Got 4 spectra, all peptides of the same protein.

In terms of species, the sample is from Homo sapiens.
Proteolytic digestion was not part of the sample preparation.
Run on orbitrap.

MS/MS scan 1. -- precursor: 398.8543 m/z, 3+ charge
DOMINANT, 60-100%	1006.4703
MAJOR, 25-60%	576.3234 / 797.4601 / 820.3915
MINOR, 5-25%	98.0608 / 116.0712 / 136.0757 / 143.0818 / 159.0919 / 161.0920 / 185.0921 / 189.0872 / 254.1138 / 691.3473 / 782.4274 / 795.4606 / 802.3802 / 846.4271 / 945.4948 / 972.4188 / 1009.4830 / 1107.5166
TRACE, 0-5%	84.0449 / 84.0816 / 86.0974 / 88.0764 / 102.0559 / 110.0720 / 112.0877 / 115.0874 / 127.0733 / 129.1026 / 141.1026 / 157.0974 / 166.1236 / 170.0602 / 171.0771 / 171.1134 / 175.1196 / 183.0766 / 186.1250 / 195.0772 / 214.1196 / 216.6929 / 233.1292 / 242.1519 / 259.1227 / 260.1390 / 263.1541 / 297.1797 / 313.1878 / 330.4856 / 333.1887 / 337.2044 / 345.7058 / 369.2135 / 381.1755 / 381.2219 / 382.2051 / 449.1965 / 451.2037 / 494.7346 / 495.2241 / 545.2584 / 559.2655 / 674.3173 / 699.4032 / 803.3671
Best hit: STWEDSRTGR
Confidence: 0.99
Alternative assignments: none found
What each peak is:
* 1006.4703 = y8
* 576.3234 = y5
* 820.3915 = y7
* 159.0919 = imm. W
* 161.0920 = a2
* 691.3473 = y6
* 1107.5166 = y9
* 802.3802 = y7-H2O
* 189.0872 = b2
* 175.1196 = y1
* 495.2241 = y8-NH3^2+
* 803.3671 = y7-NH3
* 333.1887 = y3
* 674.3173 = y6-NH3
* 84.0449 = imm. E-H2O
* 112.0877 = imm. R-NH3
* 545.2584 = y9-H2O^2+
* 171.0771 = b2-H2O
* 494.7346 = y8-H2O^2+
* 102.0559 = imm. E

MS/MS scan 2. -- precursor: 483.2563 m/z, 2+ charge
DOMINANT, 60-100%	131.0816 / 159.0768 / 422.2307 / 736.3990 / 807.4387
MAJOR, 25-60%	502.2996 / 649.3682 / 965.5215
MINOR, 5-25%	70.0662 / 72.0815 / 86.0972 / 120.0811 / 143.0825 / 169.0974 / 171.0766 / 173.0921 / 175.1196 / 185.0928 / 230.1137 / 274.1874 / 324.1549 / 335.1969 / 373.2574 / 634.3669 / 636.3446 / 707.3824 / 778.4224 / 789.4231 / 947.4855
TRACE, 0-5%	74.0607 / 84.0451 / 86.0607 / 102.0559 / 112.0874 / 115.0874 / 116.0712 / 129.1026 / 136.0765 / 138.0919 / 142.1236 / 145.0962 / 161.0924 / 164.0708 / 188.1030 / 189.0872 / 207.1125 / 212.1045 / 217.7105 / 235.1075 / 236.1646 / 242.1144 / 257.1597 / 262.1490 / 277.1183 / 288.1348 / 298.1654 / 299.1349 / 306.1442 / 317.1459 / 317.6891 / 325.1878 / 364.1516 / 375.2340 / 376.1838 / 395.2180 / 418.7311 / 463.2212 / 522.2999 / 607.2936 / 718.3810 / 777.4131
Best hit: SAASFEVVR
Confidence: 0.99
Alternative assignments: none found
What each peak is:
* 807.4387 = y7
* 159.0768 = b2
* 131.0816 = a2
* 736.3990 = y6
* 649.3682 = y5
* 502.2996 = y4
* 175.1196 = y1
* 373.2574 = y3
* 230.1137 = b3
* 143.0825 = internal AA
* 120.0811 = imm. F
* 789.4231 = y7-H2O
* 274.1874 = y2
* 72.0815 = imm. V
* 235.1075 = internal SF
* 306.1442 = internal ASF
* 115.0874 = internal AA-CO
* 257.1597 = y2-NH3
* 207.1125 = internal SF-CO
* 317.1459 = b4
* 325.1878 = y5^2+
* 212.1045 = b3-H2O
* 277.1183 = internal FE
* 299.1349 = b4-H2O
* 288.1348 = internal ASF-H2O
* 395.2180 = y7-H2O^2+
* 102.0559 = imm. E
* 364.1516 = internal SFE
* 112.0874 = imm. R-NH3
* 463.2212 = internal SFEV
* 84.0451 = imm. E-H2O

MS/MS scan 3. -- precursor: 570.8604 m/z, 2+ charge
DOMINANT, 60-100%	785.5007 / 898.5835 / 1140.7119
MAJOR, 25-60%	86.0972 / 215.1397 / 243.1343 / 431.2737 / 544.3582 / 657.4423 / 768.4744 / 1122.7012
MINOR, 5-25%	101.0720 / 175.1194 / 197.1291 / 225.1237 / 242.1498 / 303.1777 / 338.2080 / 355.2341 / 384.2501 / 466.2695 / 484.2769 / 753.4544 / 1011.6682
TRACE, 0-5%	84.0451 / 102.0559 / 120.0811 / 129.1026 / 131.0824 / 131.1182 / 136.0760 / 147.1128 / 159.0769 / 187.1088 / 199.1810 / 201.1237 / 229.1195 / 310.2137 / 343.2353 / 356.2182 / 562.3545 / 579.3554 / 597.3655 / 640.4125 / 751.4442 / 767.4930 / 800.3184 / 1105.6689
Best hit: ELIQLIKQR
Confidence: 0.99
Alternative assignments: none found
What each peak is:
* 1140.7119 = precursor
* 785.5007 = y6
* 898.5835 = y7
* 657.4423 = y5
* 86.0972 = imm. L/I
* 243.1343 = b2
* 544.3582 = y4
* 215.1397 = a2
* 768.4744 = y6-NH3
* 431.2737 = y3
* 242.1498 = internal IQ
* 175.1194 = y1
* 1011.6682 = y8
* 303.1777 = y2
* 225.1237 = b2-H2O
* 466.2695 = b4-H2O
* 338.2080 = b3-H2O
* 484.2769 = b4
* 355.2341 = internal LIQ
* 101.0720 = imm. Q
* 356.2182 = b3
* 579.3554 = b5-H2O
* 84.0451 = imm. E-H2O
* 597.3655 = b5
* 102.0559 = a1
* 640.4125 = y5-NH3

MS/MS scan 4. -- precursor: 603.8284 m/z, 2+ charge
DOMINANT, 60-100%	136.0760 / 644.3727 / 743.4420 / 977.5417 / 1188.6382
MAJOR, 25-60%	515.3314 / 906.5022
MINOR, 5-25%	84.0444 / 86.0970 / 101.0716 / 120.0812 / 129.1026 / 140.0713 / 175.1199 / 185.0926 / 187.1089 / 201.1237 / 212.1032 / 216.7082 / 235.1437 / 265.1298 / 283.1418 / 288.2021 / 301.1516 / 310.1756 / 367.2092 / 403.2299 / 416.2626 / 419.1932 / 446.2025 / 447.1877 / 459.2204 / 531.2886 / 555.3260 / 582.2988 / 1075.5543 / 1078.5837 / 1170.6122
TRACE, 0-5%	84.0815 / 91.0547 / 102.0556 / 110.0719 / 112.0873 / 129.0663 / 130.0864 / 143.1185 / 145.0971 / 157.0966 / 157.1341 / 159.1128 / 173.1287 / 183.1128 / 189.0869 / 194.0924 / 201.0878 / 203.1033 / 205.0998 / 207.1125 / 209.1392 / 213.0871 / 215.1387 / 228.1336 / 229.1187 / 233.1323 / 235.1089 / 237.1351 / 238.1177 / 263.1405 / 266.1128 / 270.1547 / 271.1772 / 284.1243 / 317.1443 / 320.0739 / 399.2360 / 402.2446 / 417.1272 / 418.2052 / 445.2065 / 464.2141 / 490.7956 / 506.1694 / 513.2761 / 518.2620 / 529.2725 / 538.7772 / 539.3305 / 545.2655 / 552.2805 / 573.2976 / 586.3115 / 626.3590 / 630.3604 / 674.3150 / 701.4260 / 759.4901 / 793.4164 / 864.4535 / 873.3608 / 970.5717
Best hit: QTAYVEVQRL
Confidence: 0.99
Alternative assignments: none found
What each peak is:
* 743.4420 = y6
* 644.3727 = y5
* 136.0760 = imm. Y
* 977.5417 = y8
* 906.5022 = y7
* 515.3314 = y4
* 86.0970 = imm. L/I
* 212.1032 = b2-H2O
* 1075.5543 = b9
* 416.2626 = y3
* 447.1877 = b4-NH3
* 283.1418 = b3-H2O
* 1078.5837 = y9
* 101.0716 = a1
* 84.0444 = imm. E-H2O
* 446.2025 = b4-H2O
* 301.1516 = b3
* 201.1237 = internal VE-CO
* 288.2021 = y2
* 235.1437 = internal YV-CO
* 531.2886 = y9-NH3^2+
* 213.0871 = b2-NH3
* 229.1187 = internal VE
* 207.1125 = internal AY-CO
* 529.2725 = b9-H2O^2+
* 626.3590 = y5-H2O
* 545.2655 = b5-H2O
* 235.1089 = internal AY
* 263.1405 = internal YV
* 228.1336 = internal VQ
* 102.0556 = imm. E
* 399.2360 = y3-NH3
* 464.2141 = b4
* 674.3150 = b6-H2O
* 284.1243 = b3-NH3
* 271.1772 = y2-NH3
* 112.0873 = imm. R-NH3
* 513.2761 = internal EVQR

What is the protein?
Zinc finger protein 106 (ZNF106, Q9H2Y7).